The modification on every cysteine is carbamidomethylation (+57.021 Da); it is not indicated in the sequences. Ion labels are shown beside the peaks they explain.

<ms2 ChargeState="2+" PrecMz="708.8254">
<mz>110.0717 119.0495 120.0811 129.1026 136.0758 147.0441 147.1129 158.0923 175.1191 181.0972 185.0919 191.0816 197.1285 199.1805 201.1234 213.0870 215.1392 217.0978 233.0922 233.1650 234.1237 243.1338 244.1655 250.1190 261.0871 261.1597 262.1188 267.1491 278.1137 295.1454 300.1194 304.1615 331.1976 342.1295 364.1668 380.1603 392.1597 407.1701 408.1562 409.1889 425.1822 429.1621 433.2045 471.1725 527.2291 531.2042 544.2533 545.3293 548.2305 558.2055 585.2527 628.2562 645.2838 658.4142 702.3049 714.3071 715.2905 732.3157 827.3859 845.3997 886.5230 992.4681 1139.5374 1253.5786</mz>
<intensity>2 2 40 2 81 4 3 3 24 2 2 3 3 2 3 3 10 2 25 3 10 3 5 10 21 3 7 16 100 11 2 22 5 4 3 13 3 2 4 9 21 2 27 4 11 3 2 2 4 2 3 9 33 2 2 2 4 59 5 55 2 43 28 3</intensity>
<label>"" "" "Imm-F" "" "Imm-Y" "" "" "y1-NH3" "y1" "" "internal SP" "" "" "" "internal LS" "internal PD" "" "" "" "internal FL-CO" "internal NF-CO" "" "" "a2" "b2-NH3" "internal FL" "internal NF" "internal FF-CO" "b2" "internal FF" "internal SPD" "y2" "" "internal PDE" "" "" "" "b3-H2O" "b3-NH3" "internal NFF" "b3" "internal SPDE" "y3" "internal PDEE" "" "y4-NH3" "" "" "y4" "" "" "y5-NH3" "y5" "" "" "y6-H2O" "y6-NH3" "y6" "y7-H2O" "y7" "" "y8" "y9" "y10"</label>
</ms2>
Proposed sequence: YNFFLSPDEER (prob. 0.99)
Elemental formula: C65H89N15O21 | Error: +0.4 ppm | Share of listed intensity explained: 85% | Bonds covered: 10 of 10 | Observed mass: 1415.636 Da | Residues whose order the peaks leave open: none

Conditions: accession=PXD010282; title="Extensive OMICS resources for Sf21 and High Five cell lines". Organisms in this study: Spodoptera frugiperda and Trichoplusia ni. Recorded for this sample: strain: Sf21; material: cells; extract: tryptic peptides, high pH reversed-phase prefractionated; method: MaxQuant Andromeda peak list, HCD FTMS. Proteins were proteolysed with trypsin. Fragments with a clear isotope pattern were recalculated as singly charged ions.